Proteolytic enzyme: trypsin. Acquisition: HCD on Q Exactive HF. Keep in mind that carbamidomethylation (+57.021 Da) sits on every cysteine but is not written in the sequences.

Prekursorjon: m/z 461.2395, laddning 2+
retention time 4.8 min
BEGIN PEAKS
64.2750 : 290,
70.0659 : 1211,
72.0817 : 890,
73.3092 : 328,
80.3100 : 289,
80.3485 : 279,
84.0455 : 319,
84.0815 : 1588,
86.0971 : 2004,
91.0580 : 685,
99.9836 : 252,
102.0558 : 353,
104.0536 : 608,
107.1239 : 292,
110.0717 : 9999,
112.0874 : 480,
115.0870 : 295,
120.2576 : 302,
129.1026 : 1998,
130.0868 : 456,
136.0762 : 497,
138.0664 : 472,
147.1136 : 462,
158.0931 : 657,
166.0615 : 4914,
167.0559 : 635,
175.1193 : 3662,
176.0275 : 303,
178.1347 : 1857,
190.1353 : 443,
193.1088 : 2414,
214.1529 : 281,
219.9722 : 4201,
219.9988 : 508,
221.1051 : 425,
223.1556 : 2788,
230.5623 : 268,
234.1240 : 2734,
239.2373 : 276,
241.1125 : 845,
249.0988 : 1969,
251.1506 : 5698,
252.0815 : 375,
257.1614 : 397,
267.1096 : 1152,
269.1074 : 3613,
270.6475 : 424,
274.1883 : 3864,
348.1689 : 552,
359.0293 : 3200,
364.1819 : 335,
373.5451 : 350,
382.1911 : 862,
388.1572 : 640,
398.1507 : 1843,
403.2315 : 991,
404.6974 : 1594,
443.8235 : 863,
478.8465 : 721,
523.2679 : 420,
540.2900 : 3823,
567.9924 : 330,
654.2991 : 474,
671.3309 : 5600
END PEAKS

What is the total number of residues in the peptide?
7 residues.

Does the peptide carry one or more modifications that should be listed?
No, there is none to report.

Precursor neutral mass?
It comes to 920.464 Da, via (m/z − 1.00728) × 2.

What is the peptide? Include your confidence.
LHMHEVR 0.99

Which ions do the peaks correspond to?
V immonium = 72.0817; E-H2O immonium = 84.0455; L/I immonium = 86.0971; E immonium = 102.0558; M immonium = 104.0536; H immonium = 110.0717; R-NH3 immonium = 112.0874; y1-NH3 = 158.0931; y1 = 175.1193; a2 = 223.1556; int. HM-CO = 241.1125; int. HE-H2O = 249.0988; b2 = 251.1506; y2-NH3 = 257.1614; int. HE = 267.1096; int. HM = 269.1074; y4++ = 270.6475; y2 = 274.1883; b3-H2O = 364.1819; b3 = 382.1911; int. MHE = 398.1507; y3 = 403.2315; y6++ = 404.6974; y4-NH3 = 523.2679; y4 = 540.2900; y5-NH3 = 654.2991; y5 = 671.3309

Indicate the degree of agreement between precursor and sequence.
The error is -0.7 ppm, given a calculated m/z of 461.2398.

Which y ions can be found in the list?
y1, y2, y3, y4, y5 and y6.

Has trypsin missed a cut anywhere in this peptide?
No missed sites.